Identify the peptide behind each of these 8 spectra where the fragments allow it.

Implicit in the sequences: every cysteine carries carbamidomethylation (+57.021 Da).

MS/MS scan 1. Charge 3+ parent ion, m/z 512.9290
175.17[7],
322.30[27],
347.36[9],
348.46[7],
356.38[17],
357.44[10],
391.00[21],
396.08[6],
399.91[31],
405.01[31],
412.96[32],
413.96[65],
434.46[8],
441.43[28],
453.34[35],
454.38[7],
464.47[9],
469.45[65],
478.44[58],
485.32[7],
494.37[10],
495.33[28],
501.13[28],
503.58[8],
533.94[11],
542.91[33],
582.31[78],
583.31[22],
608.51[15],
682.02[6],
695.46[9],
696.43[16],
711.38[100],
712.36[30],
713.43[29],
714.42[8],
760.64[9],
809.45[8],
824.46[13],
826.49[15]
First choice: [-17.0265]-QEVEIM[+15.9949]NLLSHPK, 0.40 or none of these, 0.60
Fragment assignments: 356.38 is b6-H2O^2 | 399.91 is y10^3 | 405.01 is y7^2 | 478.44 is y8^2 | 582.31 is b5 | 583.31 is b5 M+1

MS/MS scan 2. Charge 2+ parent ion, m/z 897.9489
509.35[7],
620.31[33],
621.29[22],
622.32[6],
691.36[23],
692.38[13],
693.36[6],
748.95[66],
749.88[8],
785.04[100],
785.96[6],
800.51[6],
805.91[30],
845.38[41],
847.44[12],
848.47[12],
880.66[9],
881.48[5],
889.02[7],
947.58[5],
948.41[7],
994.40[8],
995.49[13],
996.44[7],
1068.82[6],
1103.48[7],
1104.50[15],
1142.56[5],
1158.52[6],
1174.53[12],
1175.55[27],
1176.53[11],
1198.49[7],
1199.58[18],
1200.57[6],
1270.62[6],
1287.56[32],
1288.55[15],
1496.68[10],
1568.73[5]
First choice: no reliable match

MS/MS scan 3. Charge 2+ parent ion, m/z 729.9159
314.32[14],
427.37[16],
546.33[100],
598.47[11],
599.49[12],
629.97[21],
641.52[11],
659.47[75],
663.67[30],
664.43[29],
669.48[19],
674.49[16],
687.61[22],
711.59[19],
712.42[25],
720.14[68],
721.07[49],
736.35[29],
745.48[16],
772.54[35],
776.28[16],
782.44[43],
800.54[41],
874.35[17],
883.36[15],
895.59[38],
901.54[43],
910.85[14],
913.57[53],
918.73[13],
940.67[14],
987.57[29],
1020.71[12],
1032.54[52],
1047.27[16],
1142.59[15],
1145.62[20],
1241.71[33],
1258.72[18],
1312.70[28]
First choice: unknown

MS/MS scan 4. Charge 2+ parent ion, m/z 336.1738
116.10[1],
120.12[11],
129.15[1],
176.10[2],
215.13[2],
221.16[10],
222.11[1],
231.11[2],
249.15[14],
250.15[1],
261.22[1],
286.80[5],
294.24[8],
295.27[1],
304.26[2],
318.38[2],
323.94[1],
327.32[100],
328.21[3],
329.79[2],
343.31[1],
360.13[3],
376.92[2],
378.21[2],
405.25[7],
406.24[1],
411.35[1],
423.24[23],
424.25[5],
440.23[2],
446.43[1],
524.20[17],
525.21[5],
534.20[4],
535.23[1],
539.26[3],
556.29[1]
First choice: no peptide assigned

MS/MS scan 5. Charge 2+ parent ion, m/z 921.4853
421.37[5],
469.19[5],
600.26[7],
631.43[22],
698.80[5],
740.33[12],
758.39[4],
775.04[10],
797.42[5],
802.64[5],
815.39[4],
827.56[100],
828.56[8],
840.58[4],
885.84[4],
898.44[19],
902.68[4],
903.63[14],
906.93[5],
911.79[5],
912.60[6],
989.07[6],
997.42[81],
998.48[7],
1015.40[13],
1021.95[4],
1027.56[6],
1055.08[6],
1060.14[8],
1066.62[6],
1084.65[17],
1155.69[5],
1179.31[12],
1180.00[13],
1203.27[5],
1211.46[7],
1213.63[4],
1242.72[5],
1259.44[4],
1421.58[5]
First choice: not identified

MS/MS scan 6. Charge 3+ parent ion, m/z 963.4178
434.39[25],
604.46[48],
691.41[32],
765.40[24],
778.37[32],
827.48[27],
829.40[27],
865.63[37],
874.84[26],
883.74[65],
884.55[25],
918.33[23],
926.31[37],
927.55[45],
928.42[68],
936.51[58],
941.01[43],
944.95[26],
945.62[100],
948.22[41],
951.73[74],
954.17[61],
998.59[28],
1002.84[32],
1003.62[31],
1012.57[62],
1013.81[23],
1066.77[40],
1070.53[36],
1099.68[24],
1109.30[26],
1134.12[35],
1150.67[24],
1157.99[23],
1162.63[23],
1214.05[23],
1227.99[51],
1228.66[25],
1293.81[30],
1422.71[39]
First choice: unidentified

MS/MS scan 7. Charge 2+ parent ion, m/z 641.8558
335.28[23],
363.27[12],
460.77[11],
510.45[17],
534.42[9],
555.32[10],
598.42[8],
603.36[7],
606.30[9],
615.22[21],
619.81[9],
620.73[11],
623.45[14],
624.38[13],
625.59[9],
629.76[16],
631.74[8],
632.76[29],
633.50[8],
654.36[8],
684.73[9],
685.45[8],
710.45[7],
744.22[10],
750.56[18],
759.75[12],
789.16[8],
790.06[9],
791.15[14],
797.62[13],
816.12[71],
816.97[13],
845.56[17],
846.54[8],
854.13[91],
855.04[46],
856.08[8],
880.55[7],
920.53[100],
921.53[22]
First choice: ASGFPLSLYVTK, 0.90
Modified residues: none | Mass error: +0.1 ppm | Share of listed intensity explained: 29%
Fragment assignments: 335.28 is a4 | 363.27 is b4 | 510.45 is y4 | 534.42 is y9^2 | 555.32 is b6-H2O | 623.45 is y5 | 710.45 is y6 | 920.53 is y8 | 921.53 is y8 M+1

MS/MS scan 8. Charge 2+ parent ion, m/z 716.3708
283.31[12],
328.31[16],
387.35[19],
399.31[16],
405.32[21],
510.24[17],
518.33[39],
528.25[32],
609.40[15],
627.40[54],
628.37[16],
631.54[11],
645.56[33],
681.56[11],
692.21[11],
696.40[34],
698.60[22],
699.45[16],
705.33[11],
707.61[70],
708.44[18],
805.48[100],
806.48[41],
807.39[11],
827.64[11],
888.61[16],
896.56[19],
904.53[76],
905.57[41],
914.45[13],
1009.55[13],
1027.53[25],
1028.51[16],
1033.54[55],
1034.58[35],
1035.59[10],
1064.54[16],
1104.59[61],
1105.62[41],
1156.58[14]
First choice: no confident match

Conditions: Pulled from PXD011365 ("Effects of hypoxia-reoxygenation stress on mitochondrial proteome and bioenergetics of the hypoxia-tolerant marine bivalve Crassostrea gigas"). Biological source: Magallana gigas. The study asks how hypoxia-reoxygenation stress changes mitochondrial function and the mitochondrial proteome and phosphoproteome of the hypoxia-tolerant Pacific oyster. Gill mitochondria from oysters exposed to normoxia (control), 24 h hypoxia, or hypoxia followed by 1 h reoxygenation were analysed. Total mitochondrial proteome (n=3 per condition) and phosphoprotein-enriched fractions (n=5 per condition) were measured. The enzyme used for digestion was trypsin. Fragment m/z values are accurate only to about 0.5.